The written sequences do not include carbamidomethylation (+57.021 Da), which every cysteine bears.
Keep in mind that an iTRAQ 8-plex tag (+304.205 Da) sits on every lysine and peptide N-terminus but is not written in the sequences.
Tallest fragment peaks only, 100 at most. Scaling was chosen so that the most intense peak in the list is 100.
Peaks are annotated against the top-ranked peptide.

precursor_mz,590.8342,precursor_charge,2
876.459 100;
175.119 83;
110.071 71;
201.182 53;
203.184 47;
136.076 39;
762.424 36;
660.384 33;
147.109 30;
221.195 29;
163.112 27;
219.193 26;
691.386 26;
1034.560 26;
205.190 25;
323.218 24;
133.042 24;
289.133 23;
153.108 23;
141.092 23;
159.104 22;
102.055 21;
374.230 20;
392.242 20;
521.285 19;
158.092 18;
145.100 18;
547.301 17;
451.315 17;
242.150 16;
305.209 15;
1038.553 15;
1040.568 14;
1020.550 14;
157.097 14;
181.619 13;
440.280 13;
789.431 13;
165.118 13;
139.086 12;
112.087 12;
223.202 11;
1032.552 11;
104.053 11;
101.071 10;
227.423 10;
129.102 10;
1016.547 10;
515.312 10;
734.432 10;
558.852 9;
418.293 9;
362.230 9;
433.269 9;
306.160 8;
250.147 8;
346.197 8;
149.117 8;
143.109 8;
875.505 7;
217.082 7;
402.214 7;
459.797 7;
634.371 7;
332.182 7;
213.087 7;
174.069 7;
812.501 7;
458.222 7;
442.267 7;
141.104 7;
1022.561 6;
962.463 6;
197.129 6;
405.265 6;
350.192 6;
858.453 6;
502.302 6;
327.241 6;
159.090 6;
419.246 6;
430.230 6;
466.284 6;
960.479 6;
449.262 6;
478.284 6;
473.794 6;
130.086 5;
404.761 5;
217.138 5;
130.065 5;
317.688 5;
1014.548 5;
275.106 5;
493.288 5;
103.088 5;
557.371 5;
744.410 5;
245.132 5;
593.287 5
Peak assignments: 175.119 y1 +R, 306.160 y2 +M, 419.246 y3 +L, 547.301 y5 +GA, 660.384 y6 +L, 789.431 y7 +E, 392.242 b1 +S, 521.285 b2 +E, 634.371 b3 +L, 691.386 b4 +G, 762.424 b5 +A, 875.505 b6 +L, 158.092 y1-NH3, 289.133 y2-NH3, 402.214 y3-NH3, 744.410 b5-H2O, 493.288 a2, 734.432 a5, 242.150 internal LGA, 102.055 Imm-E, 104.053 Imm-M, 112.087 Imm-R-NH3, 305.209 intact tag
Sequence: SELGALMR
How sure: very high, 99%
Modified residues: only the fixed ones | Elemental formula: C43[13C]7H89N14[15N]O15S | Mass error: -4.2 ppm | Cleavages seen: 7 of 7 | Observed mass: 1179.654 Da

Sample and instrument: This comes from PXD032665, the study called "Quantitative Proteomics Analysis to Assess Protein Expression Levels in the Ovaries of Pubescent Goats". The material is from Capra hircus. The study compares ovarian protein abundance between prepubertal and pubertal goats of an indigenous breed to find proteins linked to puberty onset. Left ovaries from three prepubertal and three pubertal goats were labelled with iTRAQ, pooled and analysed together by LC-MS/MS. The sample: strain: Anhui white goat; material: ovary; itraq mix: prepubertal and pubertal ovaries. The protease used was trypsin. Data acquired on Q Exactive HF.